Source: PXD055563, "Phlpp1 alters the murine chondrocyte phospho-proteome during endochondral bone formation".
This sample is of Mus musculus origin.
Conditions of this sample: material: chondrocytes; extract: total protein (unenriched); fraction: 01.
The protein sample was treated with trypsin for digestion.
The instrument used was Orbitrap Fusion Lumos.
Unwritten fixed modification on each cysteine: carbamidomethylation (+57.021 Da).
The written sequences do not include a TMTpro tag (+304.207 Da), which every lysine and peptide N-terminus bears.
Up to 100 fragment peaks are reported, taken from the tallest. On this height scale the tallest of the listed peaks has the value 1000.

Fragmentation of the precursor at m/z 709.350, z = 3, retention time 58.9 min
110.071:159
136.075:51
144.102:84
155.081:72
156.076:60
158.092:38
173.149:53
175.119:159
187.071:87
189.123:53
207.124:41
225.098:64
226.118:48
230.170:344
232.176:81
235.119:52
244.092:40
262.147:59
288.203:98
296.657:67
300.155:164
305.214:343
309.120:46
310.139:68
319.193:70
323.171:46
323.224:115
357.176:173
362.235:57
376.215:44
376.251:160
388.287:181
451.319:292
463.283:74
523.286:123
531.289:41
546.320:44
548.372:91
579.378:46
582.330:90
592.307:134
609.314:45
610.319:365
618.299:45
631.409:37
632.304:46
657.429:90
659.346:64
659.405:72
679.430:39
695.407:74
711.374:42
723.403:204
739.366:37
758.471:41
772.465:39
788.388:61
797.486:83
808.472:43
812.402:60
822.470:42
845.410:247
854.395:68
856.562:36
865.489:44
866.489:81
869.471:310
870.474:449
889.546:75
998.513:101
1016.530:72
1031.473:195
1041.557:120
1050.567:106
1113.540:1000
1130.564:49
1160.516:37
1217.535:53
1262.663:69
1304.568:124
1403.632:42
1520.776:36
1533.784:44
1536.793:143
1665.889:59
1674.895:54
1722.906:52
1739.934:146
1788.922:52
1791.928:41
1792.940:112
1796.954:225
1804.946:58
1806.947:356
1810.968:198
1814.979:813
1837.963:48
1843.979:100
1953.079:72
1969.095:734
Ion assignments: 175.119 [y1 +R], 288.203 [y2 +I], 531.289 [y4 +NE], 659.346 [y5 +Q], 788.388 [y6 +E], 845.410 [y7 +G], 1031.473 [y9 +GE], 1160.516 [y10 +E], 1217.535 [y11 +G], 1304.568 [y12 +S], 1403.632 [y13 +V], 376.251 [b1 +A], 523.286 [b2 +M(ox)], 610.319 [b3 +S], 723.403 [b4 +L], 822.470 [b5 +V], 158.092 [y1-NH3], 546.320 [b3-CH4SO], 592.307 [b3-H2O], 659.405 [b4-CH4SO], 758.471 [b5-CH4SO], 695.407 [a4], 305.214 [cleaved tag]
Best match: AM(ox)SLVSGEGEGEQNEIR
Conf.: confident, 99%
Elemental formula: C80[13C]7H145N23[15N]2O34S | Calculated mass: 2125.0282 Da | Cleavages seen: 14 of 16 | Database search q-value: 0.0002 | Protein: Inositol 1,4,5-trisphosphate-gated calcium channel ITPR3 (Itpr3, P70227) | Residues: 2606-2622 | Order not fixed by the main ion series: G9-E10, N14-E15